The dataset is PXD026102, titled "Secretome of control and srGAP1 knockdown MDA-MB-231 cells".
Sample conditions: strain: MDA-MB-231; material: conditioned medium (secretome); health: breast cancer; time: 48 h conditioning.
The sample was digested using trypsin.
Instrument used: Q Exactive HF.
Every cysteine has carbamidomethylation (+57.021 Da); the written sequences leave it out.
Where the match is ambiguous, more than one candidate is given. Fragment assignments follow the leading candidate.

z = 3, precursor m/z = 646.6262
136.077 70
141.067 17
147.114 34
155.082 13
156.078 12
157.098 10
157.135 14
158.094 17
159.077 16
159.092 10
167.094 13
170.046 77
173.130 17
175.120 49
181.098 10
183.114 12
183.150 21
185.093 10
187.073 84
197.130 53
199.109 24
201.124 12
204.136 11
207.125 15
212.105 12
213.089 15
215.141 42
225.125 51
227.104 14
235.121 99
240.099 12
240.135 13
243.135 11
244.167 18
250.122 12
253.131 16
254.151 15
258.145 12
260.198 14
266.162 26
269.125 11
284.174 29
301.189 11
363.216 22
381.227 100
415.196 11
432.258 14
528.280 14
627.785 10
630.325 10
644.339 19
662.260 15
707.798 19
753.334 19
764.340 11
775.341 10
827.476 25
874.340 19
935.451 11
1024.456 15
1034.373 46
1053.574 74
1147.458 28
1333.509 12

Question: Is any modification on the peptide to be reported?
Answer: Modified: yes (cyclisation to pyroglutamate on the N-terminus).

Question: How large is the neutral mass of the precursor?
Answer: 1936.857 Da, calculated as (m/z − 1.00728) × 3.

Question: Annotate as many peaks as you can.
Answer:
y1 147.11
a2 197.13
b2 225.13
a3 254.15
y2-H2O 266.16
y2 284.17
y3-H2O 363.22
y3 381.23
y10^2+ 627.79
y11^2+ 707.80
y6 753.33
y12^2+ 764.34
y8 1024.46

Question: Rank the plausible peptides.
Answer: (-17.03)-QLGELCTERDPCDPHK, 99%